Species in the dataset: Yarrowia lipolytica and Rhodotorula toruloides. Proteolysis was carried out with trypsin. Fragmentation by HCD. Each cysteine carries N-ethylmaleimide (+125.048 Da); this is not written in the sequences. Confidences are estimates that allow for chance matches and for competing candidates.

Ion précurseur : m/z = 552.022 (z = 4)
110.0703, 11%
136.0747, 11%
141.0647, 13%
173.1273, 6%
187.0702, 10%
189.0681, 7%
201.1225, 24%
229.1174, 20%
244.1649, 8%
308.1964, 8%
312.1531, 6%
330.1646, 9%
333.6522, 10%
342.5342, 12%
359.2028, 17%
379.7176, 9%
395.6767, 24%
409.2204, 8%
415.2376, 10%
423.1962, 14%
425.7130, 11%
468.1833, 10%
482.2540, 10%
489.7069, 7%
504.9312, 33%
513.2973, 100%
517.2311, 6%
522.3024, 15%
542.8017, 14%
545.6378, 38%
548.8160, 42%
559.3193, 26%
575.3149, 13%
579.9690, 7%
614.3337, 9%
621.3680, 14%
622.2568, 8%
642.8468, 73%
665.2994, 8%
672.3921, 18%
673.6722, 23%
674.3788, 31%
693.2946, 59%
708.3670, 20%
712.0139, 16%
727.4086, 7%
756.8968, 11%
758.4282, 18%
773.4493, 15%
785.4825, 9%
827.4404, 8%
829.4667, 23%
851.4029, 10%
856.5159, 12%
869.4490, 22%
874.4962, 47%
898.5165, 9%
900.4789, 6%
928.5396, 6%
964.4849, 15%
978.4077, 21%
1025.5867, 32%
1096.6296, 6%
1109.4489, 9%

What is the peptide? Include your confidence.
AN[Deamidated]SGHPGAPMGMAPVAHVLFSR
Confidence: 0.98
Not ruled out: -

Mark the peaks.
409.2204 y3; 522.3024 y4; 621.3680 y5; 758.4282 y6; 379.7176 y6++; 829.4667 y7; 415.2376 y7++; 928.5396 y8; 1025.5867 y9; 513.2973 y9++; 342.5342 y9+++; 1096.6296 y10; 548.8160 y10++; 614.3337 y11++; 642.8468 y12++; 708.3670 y13++; 756.8968 y14++; 504.9312 y14+++; 869.4490 y17++; 579.9690 y17+++; 673.6722 y20+++; 712.0139 y21+++; 187.0702 b2; 468.1833 b5; 622.2568 b7; 693.2946 b8; 395.6767 b9++; 978.4077 b11; 489.7069 b11++; 1109.4489 b12; 665.2994 a8; 189.0681 internal MG; 110.0703 immonium H

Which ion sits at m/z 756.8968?
mz=756.8968; ion=y14++; description=the last 14 residues (PMGMAPVAHVLFSR), charge 2+

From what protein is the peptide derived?
Transketolase (AAT19DRAFT_15631, A0A2T0A7S1, Rhodotorula toruloides), residues 27 to 48 (other genes whose proteins hold it: 2).

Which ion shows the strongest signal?
What appears at m/z 513.2973 is y9++, namely the last 9 residues (PVAHVLFSR), charge 2+.

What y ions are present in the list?
y3, y4, y5, y6, y7, y8, y9, y10, y11, y12, y13, y14, y17, y20 and y21.